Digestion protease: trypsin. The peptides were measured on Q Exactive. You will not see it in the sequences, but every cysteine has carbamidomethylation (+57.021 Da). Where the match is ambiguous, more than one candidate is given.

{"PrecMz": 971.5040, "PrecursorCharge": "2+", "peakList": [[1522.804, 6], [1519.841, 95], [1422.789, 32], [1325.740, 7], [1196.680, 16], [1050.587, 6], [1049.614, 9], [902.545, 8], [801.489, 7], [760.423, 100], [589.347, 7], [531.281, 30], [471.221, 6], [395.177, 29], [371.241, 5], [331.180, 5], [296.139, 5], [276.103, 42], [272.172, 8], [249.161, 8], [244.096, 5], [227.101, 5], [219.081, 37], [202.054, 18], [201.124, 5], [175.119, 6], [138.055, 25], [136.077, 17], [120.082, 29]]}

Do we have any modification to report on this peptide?
Yes. Modification(s): oxidation on M2.

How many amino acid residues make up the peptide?
Residues: 17.

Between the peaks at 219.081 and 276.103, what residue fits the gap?
The spacing comes out at 57.022. That corresponds to glycine (G), residue mass 57.021.

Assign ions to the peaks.
m/z 175.119: y1 +R
m/z 272.172: y2 +P
m/z 371.241: y3 +V
m/z 589.347: y5 +FA
m/z 801.489: y7 +VL
m/z 902.545: y8 +T
m/z 1049.614: y9 +F
m/z 1196.680: y10 +F
m/z 1325.740: y11 +E
m/z 1422.789: y12 +P
m/z 1519.841: y13 +P
m/z 760.423: y13++
m/z 219.081: b2 +AM(+15.99)
m/z 276.103: b3 +G
m/z 201.124: internal-TV
m/z 227.101: internal-PE
m/z 120.082: F immonium

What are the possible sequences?
- AM(+15.99)GFPPEFFTVLFAVPR (prob. 0.99)

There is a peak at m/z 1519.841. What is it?
m/z 1519.841 is due to y13, that is, the last 13 residues (PPEFFTVLFAVPR), charge 1+.

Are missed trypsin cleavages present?
The peptide contains none.